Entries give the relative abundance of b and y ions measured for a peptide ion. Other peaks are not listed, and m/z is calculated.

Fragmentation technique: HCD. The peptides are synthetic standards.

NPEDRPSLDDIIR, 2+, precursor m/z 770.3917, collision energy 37
175.12 100 y1
212.10 9 b2
288.20 9 y2
341.15 8 b3
401.29 86 y3
464.76 7 y8^2
516.31 55 y4
542.81 68 y9^2
570.25 13 b10^2
600.32 30 y10^2
612.27 9 b5
631.34 8 y5
713.37 15 y12^2
831.46 15 y7
928.51 83 y8
1024.47 34 b9
1139.50 94 b10
1252.58 12 b11
1365.66 6 b12

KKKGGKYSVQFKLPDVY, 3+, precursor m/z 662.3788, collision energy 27
129.10 79 b2^2
182.08 100 y1
257.20 32 b2
281.15 29 y2
314.22 2 b6^2
385.29 7 b3
395.75 9 b7^2
439.27 12 b8^2
488.80 50 b9^2
493.23 50 y4
499.34 2 b5
505.27 4 y8^2
552.83 34 b10^2
606.31 11 y5
626.36 21 b11^2
627.43 5 b6
690.41 23 b12^2
734.41 9 y6
746.95 73 b13^2
790.49 4 b7
795.48 5 b14^2
800.92 20 y14^2
852.99 54 b15^2
864.97 63 y15^2
877.53 5 b8
881.48 21 y7
902.53 89 b16^2
929.02 27 y16^2
976.59 9 b9
1009.54 16 y8
1104.65 4 b10
1108.60 5 y9
1195.64 2 y10
1251.72 2 b11

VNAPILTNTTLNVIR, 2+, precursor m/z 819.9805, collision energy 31
175.12 10 y1
214.12 49 b2
285.16 25 b3
288.20 7 y2
382.21 5 b4
387.27 4 y3
495.29 7 b5
501.31 10 y4
608.38 6 b6
614.40 10 y5
677.91 44 y12^2
709.42 2 b7
713.42 10 y13^2
715.45 15 y6
816.49 23 y7
930.54 49 y8
1031.58 100 y9
1144.67 83 y10
1257.75 18 y11
1354.81 65 y12
1425.84 10 y13